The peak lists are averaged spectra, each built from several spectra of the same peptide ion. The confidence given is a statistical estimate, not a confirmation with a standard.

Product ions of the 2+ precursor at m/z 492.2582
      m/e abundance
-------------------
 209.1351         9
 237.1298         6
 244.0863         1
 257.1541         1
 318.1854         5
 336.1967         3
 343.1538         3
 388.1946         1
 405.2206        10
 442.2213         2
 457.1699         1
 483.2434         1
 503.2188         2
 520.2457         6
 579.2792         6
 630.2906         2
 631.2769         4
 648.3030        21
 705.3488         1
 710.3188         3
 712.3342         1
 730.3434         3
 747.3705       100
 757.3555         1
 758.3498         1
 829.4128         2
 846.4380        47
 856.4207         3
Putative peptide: HVVQDMVR
Reliability: confident
Mods: none
Formula: C41H70N14O12S
Theoretical neutral mass: 982.5018 Da
Peak identities:
- y6, 747.3705
- y7, 846.4380
- y5, 648.3030
- y3, 405.2206
- a2, 209.1351
- b2, 237.1298
- y4, 520.2457
- b5, 579.2792
- b3-H2O, 318.1854
- y5-NH3, 631.2769
- VQD internal, 343.1538
- b6, 710.3188
- y6-NH3, 730.3434
- b3, 336.1967
- y7-NH3, 829.4128
- y4-NH3, 503.2188
- y5-H2O, 630.2906
- VVQD internal, 442.2213
- y3-NH3, 388.1946
- y2-NH3, 257.1541
- QD internal, 244.0863
- parent-H2O++, 483.2434

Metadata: Taxon: Zea mays. Peptides were fragmented with CID.